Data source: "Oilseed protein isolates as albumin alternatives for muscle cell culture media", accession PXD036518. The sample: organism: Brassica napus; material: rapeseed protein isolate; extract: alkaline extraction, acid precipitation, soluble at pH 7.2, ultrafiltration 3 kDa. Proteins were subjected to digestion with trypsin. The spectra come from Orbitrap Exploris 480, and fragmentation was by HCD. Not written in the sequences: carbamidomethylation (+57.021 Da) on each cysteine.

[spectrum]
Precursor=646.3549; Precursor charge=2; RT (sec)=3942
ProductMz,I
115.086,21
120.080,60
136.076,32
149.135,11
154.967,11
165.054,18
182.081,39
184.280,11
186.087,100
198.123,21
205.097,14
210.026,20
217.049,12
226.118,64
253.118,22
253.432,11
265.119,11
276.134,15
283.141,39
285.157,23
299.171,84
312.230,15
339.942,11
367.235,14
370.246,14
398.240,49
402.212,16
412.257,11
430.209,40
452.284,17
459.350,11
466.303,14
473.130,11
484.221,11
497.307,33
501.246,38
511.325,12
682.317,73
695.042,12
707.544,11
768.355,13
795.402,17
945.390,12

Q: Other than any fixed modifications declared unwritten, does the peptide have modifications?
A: None.

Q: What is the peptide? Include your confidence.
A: {"GQLVVIPQGFAY": 0.99}

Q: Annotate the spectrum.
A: 186.087 -> b2; 299.171 -> b3; 682.317 -> y6; 226.118 -> internal-PQ; 120.080 -> imm(F); 398.240 -> b4; 430.209 -> internal-PQGF; 182.081 -> y1; 283.141 -> internal-PQG; 501.246 -> internal-PQGFA; 497.307 -> b5; 136.076 -> imm(Y); 253.118 -> y2; 198.123 -> internal-PQ-CO; 795.402 -> y7; 276.134 -> internal-GFA; 312.230 -> internal-LVV; 205.097 -> internal-GF; 370.246 -> a4

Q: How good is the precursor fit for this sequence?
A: The mass error is -1.5 ppm, as the calculated m/z is 646.3559.